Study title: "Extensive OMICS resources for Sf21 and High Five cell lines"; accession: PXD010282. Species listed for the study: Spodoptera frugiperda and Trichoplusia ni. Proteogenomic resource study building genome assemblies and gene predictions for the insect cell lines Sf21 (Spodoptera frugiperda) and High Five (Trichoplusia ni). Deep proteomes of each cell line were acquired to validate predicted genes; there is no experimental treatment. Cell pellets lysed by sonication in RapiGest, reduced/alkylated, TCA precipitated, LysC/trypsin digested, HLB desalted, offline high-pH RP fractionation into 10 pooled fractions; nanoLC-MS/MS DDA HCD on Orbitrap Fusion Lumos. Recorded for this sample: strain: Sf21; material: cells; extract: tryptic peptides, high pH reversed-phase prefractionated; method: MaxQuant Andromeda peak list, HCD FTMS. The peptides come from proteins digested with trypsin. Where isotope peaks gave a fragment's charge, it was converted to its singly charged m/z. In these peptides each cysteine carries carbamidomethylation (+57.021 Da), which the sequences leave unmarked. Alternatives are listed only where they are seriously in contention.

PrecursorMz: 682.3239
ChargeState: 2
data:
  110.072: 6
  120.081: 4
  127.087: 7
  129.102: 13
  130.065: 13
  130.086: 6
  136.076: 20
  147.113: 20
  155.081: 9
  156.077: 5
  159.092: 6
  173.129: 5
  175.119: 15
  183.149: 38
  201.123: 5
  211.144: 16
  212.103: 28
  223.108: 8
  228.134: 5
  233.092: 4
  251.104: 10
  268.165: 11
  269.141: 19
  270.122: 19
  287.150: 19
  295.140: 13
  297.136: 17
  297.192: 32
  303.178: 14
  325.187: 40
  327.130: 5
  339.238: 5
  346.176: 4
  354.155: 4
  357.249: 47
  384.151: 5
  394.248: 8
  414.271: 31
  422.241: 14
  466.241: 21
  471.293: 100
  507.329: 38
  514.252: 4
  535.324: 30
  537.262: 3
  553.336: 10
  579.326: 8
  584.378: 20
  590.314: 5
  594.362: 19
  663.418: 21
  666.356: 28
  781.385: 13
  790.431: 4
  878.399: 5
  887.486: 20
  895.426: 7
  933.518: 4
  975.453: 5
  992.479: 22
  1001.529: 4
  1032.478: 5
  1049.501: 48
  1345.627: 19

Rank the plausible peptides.
QWGPNDSIYGAR, 0.99

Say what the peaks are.
Imm-Y at 136.08 | Imm-W at 159.09 | y1 at 175.12 | a2 at 287.15 | b2-18 at 297.14 | y3 at 303.18 | internal PND at 327.13 | b3-18 at 354.16 | internal GPND at 384.15 | y4 at 466.24 | y5 at 579.33 | y6 at 666.36 | y7 at 781.39 | y8-17 at 878.40 | y8 at 895.43 | y9-17 at 975.45 | y9 at 992.48 | y10-17 at 1032.48 | y10 at 1049.50

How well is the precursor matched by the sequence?
Calculated m/z 682.3231 implies an error of +1.2 ppm.

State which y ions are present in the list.
y1, y3, y4, y5, y6, y7, y8, y9 and y10.